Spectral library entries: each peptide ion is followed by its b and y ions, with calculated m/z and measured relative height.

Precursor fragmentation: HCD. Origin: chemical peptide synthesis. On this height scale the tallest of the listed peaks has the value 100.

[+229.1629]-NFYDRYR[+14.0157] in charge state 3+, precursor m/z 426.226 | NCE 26
189.13	25.0 y1
254.65	100.0 y3++
312.17	7.0 y4++
344.21	31.0 b1
352.20	17.0 y2
393.70	4.0 y5++
463.24	30.0 b5++
467.23	10.0 y6++
491.28	88.0 b2
508.30	4.0 y3
544.77	8.0 b6++
654.34	8.0 b3
769.37	35.0 b4
786.39	2.0 y5

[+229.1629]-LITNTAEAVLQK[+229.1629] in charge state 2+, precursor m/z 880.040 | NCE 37
343.25	100.0 b1
376.28	53.0 y1
456.34	57.0 b2
504.33	44.0 y2
557.39	24.0 b3
617.42	56.0 y3
671.43	24.0 b4
716.49	22.0 y4
772.48	23.0 b5
787.52	27.0 y5
843.51	18.0 b6
916.57	16.0 y6
972.56	35.0 b7
987.60	17.0 y7
1043.59	40.0 b8
1088.65	11.0 y8
1142.66	30.0 b9
1202.69	10.0 y9
1255.75	12.0 b10
1303.74	20.0 y10
1383.80	5.0 b11
1416.83	11.0 y11

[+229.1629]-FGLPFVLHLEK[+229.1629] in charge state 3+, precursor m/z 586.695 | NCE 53
376.28	20.0 y1
377.24	19.0 b1
378.23	3.0 y4++
434.26	73.0 b2
505.32	20.0 y2
547.34	100.0 b3
618.40	15.0 y3
644.40	7.0 b4
755.46	2.0 y4
791.47	17.0 b5
890.53	3.0 b6

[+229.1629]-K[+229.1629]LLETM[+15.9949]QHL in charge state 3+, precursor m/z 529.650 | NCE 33
132.10	3.4 y1
269.16	89.6 y2
294.22	10.3 b1++
350.76	15.5 b2++
397.22	3.4 y3
407.30	24.1 b3++
471.82	46.6 b4++
522.35	77.6 b5++
595.86	72.4 b6++
645.30	1.7 y5
659.89	100.0 b7++
728.42	1.7 b8++
774.35	1.7 y6
942.64	1.7 b4
1043.69	1.7 b5

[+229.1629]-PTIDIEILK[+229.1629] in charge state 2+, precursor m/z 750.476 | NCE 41
366.25	35.0 y4++
376.28	100.0 y1
428.27	29.0 b2
489.36	30.0 y2
541.35	9.0 b3
602.44	10.0 y3
656.38	67.0 b4
731.49	10.0 y4
769.47	13.0 b5
844.57	9.0 y5
898.51	44.0 b6
959.60	17.0 y6
1011.59	13.0 b7
1124.68	9.0 b8

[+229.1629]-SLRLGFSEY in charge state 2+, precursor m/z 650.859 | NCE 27
182.08	14.0 y1
311.12	4.0 y2
317.20	5.0 b1
350.24	3.0 b4++
398.16	6.0 y3
430.29	3.0 b2
452.28	6.0 b6++
495.80	12.0 b7++
560.32	100.0 b8++
586.39	4.0 b3
871.43	3.0 y7
903.56	3.0 b6
984.51	7.0 y8
990.59	3.0 b7
1119.64	4.0 b8